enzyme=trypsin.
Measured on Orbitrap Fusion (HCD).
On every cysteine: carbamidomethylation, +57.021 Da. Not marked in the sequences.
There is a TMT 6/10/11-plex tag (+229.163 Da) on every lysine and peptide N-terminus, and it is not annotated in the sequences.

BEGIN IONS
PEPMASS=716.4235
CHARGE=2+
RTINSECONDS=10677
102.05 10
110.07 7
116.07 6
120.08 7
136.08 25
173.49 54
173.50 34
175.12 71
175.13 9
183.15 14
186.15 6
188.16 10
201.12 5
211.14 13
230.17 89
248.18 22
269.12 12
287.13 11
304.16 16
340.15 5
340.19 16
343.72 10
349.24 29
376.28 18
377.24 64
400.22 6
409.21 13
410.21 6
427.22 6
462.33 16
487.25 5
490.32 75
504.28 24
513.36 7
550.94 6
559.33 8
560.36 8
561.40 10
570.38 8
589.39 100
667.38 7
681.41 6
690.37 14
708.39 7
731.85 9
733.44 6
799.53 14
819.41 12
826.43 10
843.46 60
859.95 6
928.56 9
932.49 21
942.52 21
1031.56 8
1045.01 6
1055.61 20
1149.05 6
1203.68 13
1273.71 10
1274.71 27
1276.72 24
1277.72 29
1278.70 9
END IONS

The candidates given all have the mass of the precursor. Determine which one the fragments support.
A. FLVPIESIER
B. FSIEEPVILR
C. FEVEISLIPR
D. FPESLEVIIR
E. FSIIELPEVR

The answer is A.

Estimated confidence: 99%
What each peak is:
m/z 102.05: E immonium
m/z 120.08: F immonium
m/z 175.12: y1
m/z 183.15: internal PI-CO
m/z 201.12: internal SI
m/z 211.14: internal PI
m/z 230.17: intact tag
m/z 287.13: y2-NH3
m/z 304.16: y2
m/z 340.19: internal PIE
m/z 349.24: a1
m/z 377.24: b1
m/z 400.22: y3-NH3
m/z 427.22: internal PIES
m/z 462.33: a2
m/z 487.25: y4-NH3
m/z 490.32: b2
m/z 504.28: y4
m/z 561.40: a3
m/z 589.39: b3
m/z 799.53: b5
m/z 826.43: y7-NH3
m/z 843.46: y7
m/z 942.52: y8
m/z 1055.61: y9